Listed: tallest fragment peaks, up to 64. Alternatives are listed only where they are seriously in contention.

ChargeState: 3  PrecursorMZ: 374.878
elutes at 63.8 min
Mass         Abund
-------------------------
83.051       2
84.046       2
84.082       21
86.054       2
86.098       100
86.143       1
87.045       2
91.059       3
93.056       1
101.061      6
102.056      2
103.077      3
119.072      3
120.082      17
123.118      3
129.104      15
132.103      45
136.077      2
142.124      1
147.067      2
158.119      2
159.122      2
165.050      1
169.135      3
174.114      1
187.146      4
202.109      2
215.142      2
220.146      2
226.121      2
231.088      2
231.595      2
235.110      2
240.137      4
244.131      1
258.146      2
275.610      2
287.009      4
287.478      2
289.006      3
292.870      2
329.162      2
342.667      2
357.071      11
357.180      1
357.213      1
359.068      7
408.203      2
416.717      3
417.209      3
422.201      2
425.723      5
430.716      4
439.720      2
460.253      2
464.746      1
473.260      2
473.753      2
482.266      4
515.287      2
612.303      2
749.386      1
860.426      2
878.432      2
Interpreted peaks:
132.103: y1
258.146: b2
515.287: b4
878.432: b7
439.720: b7++
240.137: b2-H2O
612.303: b5-H2O
860.426: b7-H2O
430.716: b7-H2O++
187.146: int. TI-CO
215.142: int. TI
244.131: int. KD
84.046: E-H2O immonium
84.082: K-NH3 immonium
86.098: L/I immonium
102.056: E immonium
120.082: F immonium
Top candidate: KEEKDFTIL (confident)
Chemical formula: C51H83N11O17; Monoisotopic mass: 1121.5968 Da; Organism: Homo sapiens; Residues whose order the peaks leave open: K1-E2, E3-K4, D5-T7

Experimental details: Species sampled: Homo sapiens. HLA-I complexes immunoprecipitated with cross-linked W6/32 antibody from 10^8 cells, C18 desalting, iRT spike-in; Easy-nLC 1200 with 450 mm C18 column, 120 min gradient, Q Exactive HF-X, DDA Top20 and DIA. Experimental condition: strain: HAP1; material: cultured cells; extract: HLA class I immunopeptides (W6/32 immunoprecipitation). Protease treatment was omitted before the peptides were measured. These are HCD spectra.